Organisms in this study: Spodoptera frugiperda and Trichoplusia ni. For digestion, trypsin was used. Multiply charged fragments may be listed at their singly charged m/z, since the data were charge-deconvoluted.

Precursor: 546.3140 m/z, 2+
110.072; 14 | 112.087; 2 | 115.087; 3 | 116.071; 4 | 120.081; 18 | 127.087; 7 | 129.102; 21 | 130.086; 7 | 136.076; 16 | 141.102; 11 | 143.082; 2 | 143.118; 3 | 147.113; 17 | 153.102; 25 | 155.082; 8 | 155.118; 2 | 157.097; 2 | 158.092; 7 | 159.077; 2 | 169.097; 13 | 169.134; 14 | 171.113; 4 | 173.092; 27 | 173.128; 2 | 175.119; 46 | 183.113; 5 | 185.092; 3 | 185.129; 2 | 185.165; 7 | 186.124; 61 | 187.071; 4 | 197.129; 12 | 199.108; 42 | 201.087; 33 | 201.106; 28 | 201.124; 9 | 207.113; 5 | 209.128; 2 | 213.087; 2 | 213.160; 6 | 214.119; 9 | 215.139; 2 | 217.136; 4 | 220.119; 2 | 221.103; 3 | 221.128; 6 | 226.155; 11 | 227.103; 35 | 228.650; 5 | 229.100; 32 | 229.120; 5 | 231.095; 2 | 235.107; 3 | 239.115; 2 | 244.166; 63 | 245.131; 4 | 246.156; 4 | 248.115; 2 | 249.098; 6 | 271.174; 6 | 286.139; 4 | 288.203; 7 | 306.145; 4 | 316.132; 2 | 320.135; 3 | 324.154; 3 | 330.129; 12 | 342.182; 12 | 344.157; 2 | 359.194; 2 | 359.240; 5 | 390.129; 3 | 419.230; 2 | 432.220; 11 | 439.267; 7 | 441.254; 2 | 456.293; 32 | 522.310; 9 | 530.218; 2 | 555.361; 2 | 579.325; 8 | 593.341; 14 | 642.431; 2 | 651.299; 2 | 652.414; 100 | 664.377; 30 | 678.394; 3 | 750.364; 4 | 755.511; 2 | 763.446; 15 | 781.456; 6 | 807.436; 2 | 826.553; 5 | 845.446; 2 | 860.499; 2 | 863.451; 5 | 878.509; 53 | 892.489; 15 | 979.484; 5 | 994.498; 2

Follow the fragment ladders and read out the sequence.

The precursor ion at m/z 546.3140 carries charge 2+, so its neutral mass is 1090.613 Da.

Take water plus a proton (19.018) as the start and read the y series from the C-terminus:
y1 175.119: +156.101 = R
y2 288.203: +113.084 = L/I
y3 359.240: +71.037 = A
y4 456.293: +97.053 = P
y5 555.361: +99.068 = V
y6 652.414: +97.053 = P
y7 781.456: +129.042 = E
y8 878.509: +97.053 = P
Whole peptide (MH+) minus the last y ion: 213.11 = tentatively G + R, or N + V, order unknown

Partial sequence: <gap 213.11>PEPVPALR. Any L could be I.

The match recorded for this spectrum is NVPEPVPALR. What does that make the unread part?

The gap of 213.11 is NV, calculated 213.111.
Its calculated mass is 1090.613 Da, and the precursor gives 1090.613.

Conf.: 0.99
Annotation: y6 (652.414) | a2 (186.124) | y8 (878.509) | y1 (175.119) | y4 (456.293) | y7-H2O (763.446) | b2 (214.119) | y2 (288.203) | y4-NH3 (439.267) | y1-NH3 (158.092) | y7 (781.456) | y2-NH3 (271.174) | y3 (359.240) | int. PEP-H2O (306.145) | int. PEP (324.154) | Imm-R-NH3 (112.087) | y8-H2O (860.499) | y5 (555.361)